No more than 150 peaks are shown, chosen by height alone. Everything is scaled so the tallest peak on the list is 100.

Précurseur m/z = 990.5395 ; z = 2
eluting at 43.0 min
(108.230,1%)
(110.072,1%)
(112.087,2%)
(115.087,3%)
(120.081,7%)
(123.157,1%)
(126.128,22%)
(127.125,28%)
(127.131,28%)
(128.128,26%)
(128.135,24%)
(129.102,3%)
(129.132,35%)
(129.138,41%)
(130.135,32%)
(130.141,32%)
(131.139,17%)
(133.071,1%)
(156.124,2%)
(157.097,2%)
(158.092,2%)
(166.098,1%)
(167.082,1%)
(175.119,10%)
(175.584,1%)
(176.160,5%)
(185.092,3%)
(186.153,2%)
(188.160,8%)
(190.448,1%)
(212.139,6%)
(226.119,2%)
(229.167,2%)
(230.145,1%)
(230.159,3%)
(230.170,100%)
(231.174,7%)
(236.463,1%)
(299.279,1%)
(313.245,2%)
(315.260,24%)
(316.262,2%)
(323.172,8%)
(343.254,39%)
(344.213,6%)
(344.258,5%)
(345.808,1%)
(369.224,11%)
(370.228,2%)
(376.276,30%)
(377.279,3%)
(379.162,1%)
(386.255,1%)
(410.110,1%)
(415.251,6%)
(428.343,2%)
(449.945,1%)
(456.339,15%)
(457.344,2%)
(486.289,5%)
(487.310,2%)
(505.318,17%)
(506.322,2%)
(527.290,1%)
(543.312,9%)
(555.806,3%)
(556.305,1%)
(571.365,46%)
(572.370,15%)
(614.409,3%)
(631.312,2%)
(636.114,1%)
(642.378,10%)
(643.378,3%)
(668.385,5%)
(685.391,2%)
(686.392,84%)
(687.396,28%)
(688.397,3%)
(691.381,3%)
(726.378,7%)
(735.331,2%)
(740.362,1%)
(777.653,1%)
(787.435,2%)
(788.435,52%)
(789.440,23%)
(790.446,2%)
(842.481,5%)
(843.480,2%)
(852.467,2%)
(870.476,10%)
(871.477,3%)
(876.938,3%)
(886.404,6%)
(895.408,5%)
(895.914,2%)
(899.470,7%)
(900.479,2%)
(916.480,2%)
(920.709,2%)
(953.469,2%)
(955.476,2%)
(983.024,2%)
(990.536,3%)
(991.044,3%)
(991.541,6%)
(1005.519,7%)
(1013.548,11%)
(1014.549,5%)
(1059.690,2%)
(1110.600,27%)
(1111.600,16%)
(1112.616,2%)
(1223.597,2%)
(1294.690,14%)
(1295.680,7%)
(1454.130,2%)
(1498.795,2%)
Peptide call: [TMT6plex]-ILDDPSPPQPGEEK[TMT6plex]
Posterior probability: 0.99
Close rivals: none in contention
Mods: a TMT 6/10/11-plex tag on the N-terminus and a TMT 6/10/11-plex tag on K14
Chemical formula: C82[13C]8H144N18[15N]2O29
Precursor error: +1.4 ppm
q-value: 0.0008
Protein match: Carnitine O-palmitoyltransferase 1, muscle isoform (Cpt1b, Q924X2)
Position in protein: 367-380
Order not shown by the fragments: P5-S6, P8-Q9, G11-E12
Peak annotations: 126.128 tag reporter, 127.125 tag reporter, 127.131 tag reporter, 128.128 tag reporter, 128.135 tag reporter, 129.132 tag reporter, 129.138 tag reporter, 130.135 tag reporter, 130.141 tag reporter, 131.139 tag reporter, 157.097 internal PS-CO, 167.082 internal PS-H2O, 185.092 internal PS, 226.119 internal PQ, 230.170 cleaved tag, 231.174 cleaved tag M+1, 315.260 a1, 316.262 a1 M+1, 323.172 internal PPQ, 343.254 b1, 344.258 b1 M+1, 376.276 y1, 377.279 y1 M+1, 428.343 a2, 456.339 b2, 457.344 b2 M+1, 487.310 y2-H2O, 505.318 y2, 506.322 y2 M+1, 555.806 y8^2, 556.305 y8^2 M+1, 571.365 b3, 572.370 b3 M+1, 668.385 b4-H2O, 686.392 b4, 687.396 b4 M+1, 688.397 b4 M+2, 691.381 y4, 788.435 y5, 789.440 y5 M+1, 790.446 y5 M+2, 842.481 a6, 843.480 a6 M+1, 852.467 b6-H2O, 870.476 b6, 871.477 b6 M+1, 899.470 y6-NH3, 900.479 y6-NH3 M+1, 990.536 precursor^2, 991.044 precursor^2 M+1, 991.541 precursor^2 M+2, 1013.548 y7, 1014.549 y7 M+1, 1110.600 y8, 1111.600 y8 M+1, 1294.690 y10

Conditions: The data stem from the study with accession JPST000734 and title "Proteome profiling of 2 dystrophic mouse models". This one is from Mus musculus. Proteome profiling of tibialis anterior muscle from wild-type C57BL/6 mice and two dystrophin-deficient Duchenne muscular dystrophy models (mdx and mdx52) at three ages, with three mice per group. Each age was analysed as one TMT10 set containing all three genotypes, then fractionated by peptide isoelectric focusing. The digestion used trypsin. Spectra were recorded on Q Exactive using HCD fragmentation.